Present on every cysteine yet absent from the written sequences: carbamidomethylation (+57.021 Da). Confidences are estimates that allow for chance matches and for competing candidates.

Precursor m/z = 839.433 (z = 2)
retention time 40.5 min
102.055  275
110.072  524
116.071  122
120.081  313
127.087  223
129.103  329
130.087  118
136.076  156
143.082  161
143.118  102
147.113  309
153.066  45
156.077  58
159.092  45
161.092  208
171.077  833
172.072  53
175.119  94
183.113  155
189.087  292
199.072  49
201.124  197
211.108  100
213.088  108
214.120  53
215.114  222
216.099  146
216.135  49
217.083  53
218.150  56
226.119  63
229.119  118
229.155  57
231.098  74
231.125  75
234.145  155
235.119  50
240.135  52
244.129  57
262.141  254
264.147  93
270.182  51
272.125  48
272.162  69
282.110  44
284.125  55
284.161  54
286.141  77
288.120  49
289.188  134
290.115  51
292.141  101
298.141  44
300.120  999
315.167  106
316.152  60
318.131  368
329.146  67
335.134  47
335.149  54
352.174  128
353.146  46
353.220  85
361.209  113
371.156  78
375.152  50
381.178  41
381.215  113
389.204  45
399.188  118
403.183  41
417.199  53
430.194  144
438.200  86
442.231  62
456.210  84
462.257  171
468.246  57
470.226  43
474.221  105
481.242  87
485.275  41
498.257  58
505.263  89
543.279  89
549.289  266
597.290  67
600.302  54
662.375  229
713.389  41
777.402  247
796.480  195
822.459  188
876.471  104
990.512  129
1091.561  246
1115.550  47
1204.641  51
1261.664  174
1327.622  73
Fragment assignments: 300.120 b3-H2O, 171.077 b2-H2O, 318.131 b3, 129.103 y1-H2O, 147.113 y1, 189.087 b2, 102.055 imm E, 549.289 y5, 262.141 y2, 777.402 y7, 1091.561 y10, 662.375 y6, 161.092 a2, 201.124 int LS, 1261.664 y12, 462.257 y4, 183.113 int LS-H2O, 216.099 int TN, 430.194 int TNVD, 990.512 y9, 399.188 b4-H2O, 130.087 y1-NH3, 229.119 int EV, 361.209 y3, 213.088 int TE-H2O, 315.167 int TNV, 474.221 b5, 876.471 y8, 211.108 int EV-H2O, 456.210 b5-H2O, 286.141 int EVG, 231.098 int TE, 272.162 int GIT, 329.146 int NVD, 442.231 int NVDL, 316.152 int DLS, 244.129 y2-H2O, 214.120 int NV, 417.199 b4, 270.182 int VGI, 1204.641 y11, 389.204 a4, 298.141 int DLS-H2O, 403.183 int STVD
First choice: STEVGITNVDLSTVDK (very strong)
Modifications: none
Molecular formula: C70H120N18O29
Theoretical neutral mass: 1676.8469 Da
Intensity explained: 60%
Bond coverage: 14 of 15
Source protein: Dolichyl-diphosphooligosaccharide--protein glycosyltransferase subunit 2 (RPN2, P04844)
Protein's organism: Homo sapiens
Neutral mass: 1676.851 Da

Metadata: In terms of species, the sample is from Homo sapiens. Sample details: clinical group: histologically normal; time: adult; material: monocytes; extract: basic reversed-phase peptide fractionation; method: basic reversed-phase fractionation, LTQ Orbitrap Velos; fraction: 15. Fragmentation | HCD.